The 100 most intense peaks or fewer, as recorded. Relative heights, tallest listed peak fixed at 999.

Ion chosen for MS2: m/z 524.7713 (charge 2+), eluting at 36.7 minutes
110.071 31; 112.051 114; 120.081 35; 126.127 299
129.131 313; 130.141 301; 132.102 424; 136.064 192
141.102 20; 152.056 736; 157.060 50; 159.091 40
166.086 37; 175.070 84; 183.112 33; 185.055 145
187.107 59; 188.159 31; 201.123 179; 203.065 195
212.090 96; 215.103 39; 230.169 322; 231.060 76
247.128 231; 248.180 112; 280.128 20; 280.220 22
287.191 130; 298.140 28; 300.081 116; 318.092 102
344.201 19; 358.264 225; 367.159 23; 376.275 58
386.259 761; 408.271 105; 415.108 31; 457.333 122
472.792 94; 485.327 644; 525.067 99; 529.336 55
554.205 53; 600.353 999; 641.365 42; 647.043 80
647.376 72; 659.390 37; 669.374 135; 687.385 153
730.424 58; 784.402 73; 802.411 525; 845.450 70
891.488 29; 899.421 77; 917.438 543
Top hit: (tmt)-GVVDSDDL (prob. 0.99)
Elemental formula: C41[13C]4H74N9[15N]O18
Explained intensity: 73%
Bonds covered: 7 of 7
Species: Homo sapiens
Measured neutral mass: 1047.528 Da
Specificity: one end was not made by the enzyme
Order not fixed by the main ion series: none
Peak annotations: 126.127 -> reporter; 129.131 -> reporter; 130.141 -> reporter; 132.102 -> y1+; 175.070 -> int DS-CO; 185.055 -> int DS-H2O; 187.107 -> int VD-CO; 203.065 -> int DS; 215.103 -> int VD; 230.169 -> intact tag; 231.060 -> int DD; 247.128 -> y2+; 287.191 -> b1+; 300.081 -> int DSD-H2O; 318.092 -> int DSD; 358.264 -> a2+; 386.259 -> b2+; 457.333 -> a3+; 485.327 -> b3+; 600.353 -> b4+; 659.390 -> a5+; 669.374 -> b5-H2O+; 687.385 -> b5+; 784.402 -> b6-H2O+; 802.411 -> b6+; 899.421 -> b7-H2O+; 917.438 -> b7+

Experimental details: Organism: Homo sapiens. The sample: strain: NCI-H1155; material: cells; health: lung cancer cell line; dose: 1 µM; time: 3 h; extract: IMAC phosphopeptide enrichment; tmt channels: DMSO vehicle, foretinib, cabozantinib (duplicates each). Cleaved with trypsin. Which instrument? Q Exactive.